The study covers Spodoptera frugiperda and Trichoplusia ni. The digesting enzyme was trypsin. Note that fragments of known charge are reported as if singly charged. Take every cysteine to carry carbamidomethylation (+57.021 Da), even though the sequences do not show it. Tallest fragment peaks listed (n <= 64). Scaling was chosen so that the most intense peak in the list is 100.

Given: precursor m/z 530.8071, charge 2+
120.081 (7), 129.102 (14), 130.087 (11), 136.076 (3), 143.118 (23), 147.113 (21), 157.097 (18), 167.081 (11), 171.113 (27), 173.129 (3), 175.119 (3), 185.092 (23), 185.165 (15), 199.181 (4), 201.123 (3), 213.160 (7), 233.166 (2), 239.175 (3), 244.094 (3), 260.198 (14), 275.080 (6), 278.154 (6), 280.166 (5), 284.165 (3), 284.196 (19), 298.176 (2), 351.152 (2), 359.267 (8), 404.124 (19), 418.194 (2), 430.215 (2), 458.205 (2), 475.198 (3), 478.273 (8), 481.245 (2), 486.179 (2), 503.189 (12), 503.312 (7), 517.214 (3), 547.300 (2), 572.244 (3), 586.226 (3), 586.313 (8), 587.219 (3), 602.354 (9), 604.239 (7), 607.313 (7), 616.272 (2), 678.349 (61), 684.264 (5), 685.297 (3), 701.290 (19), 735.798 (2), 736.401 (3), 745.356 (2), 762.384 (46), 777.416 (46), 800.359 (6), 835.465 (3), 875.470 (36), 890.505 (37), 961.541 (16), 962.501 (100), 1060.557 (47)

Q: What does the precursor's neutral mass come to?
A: 1059.600 Da, where the mass equals 2 times (m/z − 1.00728).

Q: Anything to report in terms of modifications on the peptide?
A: No, none.

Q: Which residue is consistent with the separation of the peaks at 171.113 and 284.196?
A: The difference is 113.083, which corresponds to leucine or isoleucine (L/I), residue mass 113.084.

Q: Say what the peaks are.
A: 147.113 = y1, 278.154 = y2, 478.273 = y4, 607.313 = y5, 678.349 = y6, 777.416 = y7, 890.505 = y8, 961.541 = y9, 171.113 = b2, 284.196 = b3, 129.102 = y1-18, 130.087 = y1-17, 143.118 = a2

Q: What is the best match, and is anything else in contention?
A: VALVAESLMK (prob. 99%)

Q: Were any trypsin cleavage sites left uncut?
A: It has none.

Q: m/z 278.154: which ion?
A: The ion y2 accounts for m/z 278.154: the last 2 residues (MK), charge 1+.

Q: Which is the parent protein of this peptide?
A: 5-aminolevulinate synthase (LOC113500512, A0A7E5W9I1, Trichoplusia ni), residues 414 to 423.